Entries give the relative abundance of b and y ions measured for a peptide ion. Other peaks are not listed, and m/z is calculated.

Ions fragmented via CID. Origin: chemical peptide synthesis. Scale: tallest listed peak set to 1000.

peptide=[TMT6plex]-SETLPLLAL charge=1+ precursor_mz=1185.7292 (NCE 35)
983.597  1000 [b7]; 1054.635  910 [b8]; 660.377  900 [b4];
870.513  520 [b6]; 547.292  280 [b3]; 446.245  120 [b2];
757.429  70 [b5]; 526.360  30 [y5]; 639.444  10 [y6];
869.534  10 [y8]

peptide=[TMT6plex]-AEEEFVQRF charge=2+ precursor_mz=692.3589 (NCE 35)
609.819  1000 [b8²⁺]; 835.404  1000 [b5]; 934.472  840 [b6];
559.292  780 [b3]; 430.250  470 [b2]; 825.425  450 [y6];
954.468  430 [y7]; 1062.531  380 [b7]; 549.314  300 [y4];
696.383  270 [y5]; 1083.510  260 [y8]; 301.207  200 [b1];
450.246  90 [y3]; 322.187  60 [y2]; 542.259  20 [y8²⁺];
688.335  10 [b4]

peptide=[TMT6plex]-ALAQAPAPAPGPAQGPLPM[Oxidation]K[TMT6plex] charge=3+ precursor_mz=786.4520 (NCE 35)
1020.604  1000 [b9]; 753.421  447 [y13²⁺]; 830.501  319 [y5];
852.514  319 [b7]; 620.364  255 [y3]; 887.522  234 [y6];
684.424  192 [b5]; 872.984  170 [y16²⁺]; 376.276  149 [y1];
837.466  128 [y15²⁺]; 592.339  106 [y9²⁺]; 704.895  106 [y12²⁺];
310.686  85 [y3²⁺]; 415.754  85 [y5²⁺]; 444.265  85 [y6²⁺];
613.387  85 [b4]; 1337.745  85 [y11]; 733.448  64 [y4];
1015.581  64 [y7]; 1174.678  64 [b11]; 301.207  43 [b1];
972.532  43 [y18²⁺]; 1029.074  43 [y19²⁺]; 1183.671  43 [y9];
1342.768  43 [b13]; 1470.827  43 [b14]; 1527.848  43 [b15];
414.291  21 [b2]; 523.311  21 [y2]; 543.813  21 [y8²⁺];
949.567  21 [b8]

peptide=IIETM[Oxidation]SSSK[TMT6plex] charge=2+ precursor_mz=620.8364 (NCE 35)
637.372  1000 [y4]; 463.308  690 [y2]; 550.340  540 [y3];
376.276  520 [y1]; 885.455  490 [y6]; 784.407  340 [y5];
507.752  320 [y7²⁺]; 1014.497  280 [y7]; 604.301  260 [b5];
443.231  230 [y6²⁺]; 564.294  140 [y8²⁺]; 691.333  140 [b6];
227.175  130 [b2]; 457.266  120 [b4]; 356.218  100 [b3];
392.707  70 [y5²⁺]; 778.365  70 [b7]; 865.397  70 [b8]

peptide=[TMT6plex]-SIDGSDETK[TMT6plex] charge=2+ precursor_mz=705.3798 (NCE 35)
545.313  1000 [b3]; 865.446  1000 [y6]; 606.366  470 [y3];
804.394  470 [b6]; 980.473  190 [y7]; 477.323  160 [y2];
933.436  140 [b7]; 376.276  130 [y1]; 689.367  100 [b5];
317.202  90 [b1]; 721.393  70 [y4]; 430.286  60 [b2];
1093.557  60 [y8]; 1034.484  50 [b8]; 490.740  30 [y7²⁺];
602.335  30 [b4]; 547.282  20 [y8²⁺]; 808.425  20 [y5]

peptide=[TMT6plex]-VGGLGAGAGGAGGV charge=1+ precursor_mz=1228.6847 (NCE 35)
997.563  1000 [b11]; 926.526  730 [b10]; 843.432  720 [y12];
812.483  690 [b8]; 684.424  660 [b6]; 1111.606  640 [b13];
1054.584  620 [b12]; 741.446  570 [b7]; 556.366  440 [b4];
613.387  440 [b5]; 869.504  410 [b9]; 786.410  270 [y11];
443.282  220 [b3]; 900.453  220 [y13]; 386.260  130 [b2];
673.326  80 [y10]; 545.268  70 [y8]; 417.209  40 [y6];
488.246  40 [y7]; 616.305  40 [y9]